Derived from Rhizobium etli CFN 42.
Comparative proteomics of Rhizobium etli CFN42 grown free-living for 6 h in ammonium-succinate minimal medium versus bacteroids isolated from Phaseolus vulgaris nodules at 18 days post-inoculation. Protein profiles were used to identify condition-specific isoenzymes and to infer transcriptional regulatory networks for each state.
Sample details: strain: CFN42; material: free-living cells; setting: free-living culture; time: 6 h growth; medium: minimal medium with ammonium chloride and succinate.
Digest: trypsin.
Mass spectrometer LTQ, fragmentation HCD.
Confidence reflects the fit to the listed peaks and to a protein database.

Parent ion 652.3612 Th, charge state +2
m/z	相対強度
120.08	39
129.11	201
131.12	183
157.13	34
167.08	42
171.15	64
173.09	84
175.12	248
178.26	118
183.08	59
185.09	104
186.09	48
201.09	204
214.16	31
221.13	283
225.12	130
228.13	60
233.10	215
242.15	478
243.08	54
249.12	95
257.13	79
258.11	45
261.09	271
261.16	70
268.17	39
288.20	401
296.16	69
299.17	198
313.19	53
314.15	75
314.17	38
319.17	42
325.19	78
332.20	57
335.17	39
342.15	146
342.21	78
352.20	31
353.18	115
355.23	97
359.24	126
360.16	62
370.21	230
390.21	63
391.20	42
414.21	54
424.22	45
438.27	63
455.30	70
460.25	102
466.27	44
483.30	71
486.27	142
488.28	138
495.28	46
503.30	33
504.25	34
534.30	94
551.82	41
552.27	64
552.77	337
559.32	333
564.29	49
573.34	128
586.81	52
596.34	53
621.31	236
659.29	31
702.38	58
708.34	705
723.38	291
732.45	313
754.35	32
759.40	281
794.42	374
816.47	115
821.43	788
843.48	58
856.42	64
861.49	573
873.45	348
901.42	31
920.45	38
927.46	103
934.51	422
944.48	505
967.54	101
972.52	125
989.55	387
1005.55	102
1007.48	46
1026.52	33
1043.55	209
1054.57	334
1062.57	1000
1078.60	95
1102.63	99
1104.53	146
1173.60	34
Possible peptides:
  LQGAIISGGGQFR [almost certain, 99%]
Chemical formula: C57H94N18O17
Precursor error: +2.6 ppm
Bonds covered: 8 of 12
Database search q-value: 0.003
Protein: Protease protein (sohB, Q2KBU6)
Protein positions: 25-37
Protein's organism: Rhizobium etli
Measured neutral mass: 1302.708 Da
Stretches of unproven order: L1-Q2, G9-F12
What each peak is: y1 = 175.12, y5 = 564.29, y6 = 621.31, y7 = 708.34, y8 = 821.43, y9 = 934.51, y10 = 1005.55, y11 = 1062.57, b2 = 242.15, b3 = 299.17, b4 = 370.21, b5 = 483.30, y12-NH3 = 1173.60, y12-H2O++ = 586.81, b2-NH3 = 225.12, b4-H2O = 352.20, b4-NH3 = 353.18, b5-NH3 = 466.27, a2 = 214.16, a4 = 342.21, a5 = 455.30, internal QGA = 257.13, internal GAII = 355.23, F immonium = 120.08